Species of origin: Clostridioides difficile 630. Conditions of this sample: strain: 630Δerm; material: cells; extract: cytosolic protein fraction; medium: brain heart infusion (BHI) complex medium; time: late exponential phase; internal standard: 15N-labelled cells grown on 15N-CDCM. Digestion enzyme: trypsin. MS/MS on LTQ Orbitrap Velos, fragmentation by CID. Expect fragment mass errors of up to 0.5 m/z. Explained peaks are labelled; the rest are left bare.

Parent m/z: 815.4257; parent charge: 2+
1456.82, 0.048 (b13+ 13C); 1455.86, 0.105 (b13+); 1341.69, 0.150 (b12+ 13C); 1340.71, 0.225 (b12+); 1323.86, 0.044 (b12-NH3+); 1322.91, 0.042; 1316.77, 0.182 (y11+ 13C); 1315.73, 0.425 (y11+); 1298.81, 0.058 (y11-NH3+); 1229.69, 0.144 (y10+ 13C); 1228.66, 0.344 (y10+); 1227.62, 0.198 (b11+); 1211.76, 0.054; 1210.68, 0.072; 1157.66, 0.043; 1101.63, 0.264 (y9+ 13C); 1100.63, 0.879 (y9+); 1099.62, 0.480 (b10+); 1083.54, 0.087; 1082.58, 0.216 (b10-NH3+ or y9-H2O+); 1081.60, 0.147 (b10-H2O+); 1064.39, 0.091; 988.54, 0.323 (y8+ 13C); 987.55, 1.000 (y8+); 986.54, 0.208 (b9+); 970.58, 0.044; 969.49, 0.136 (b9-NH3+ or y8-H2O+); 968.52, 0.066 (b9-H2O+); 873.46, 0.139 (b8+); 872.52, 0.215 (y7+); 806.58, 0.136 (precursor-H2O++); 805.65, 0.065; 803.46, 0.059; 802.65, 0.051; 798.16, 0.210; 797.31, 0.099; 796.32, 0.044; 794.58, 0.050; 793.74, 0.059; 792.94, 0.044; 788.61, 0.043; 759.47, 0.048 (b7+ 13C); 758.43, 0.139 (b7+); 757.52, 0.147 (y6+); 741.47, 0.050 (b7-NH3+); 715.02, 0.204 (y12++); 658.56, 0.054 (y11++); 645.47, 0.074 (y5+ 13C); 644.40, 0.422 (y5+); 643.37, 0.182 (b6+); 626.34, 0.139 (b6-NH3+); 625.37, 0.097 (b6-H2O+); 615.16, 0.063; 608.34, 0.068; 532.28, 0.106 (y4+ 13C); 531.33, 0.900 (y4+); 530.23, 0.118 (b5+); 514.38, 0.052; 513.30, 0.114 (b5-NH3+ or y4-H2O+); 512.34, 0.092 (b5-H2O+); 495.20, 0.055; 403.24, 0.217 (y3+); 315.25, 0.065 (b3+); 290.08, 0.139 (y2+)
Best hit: SNLSQIDDLIQIDR (prob. 0.99)
Modified residues: none | Theoretical neutral mass: 1628.8370 Da | Explained intensity: 87% | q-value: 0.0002 | Protein match: Gnat family acetyltransferase (CD630_24760, Q182G3) | Protein positions: 151-164 | Organism: Clostridioides difficile | Measured neutral mass: 1628.837 Da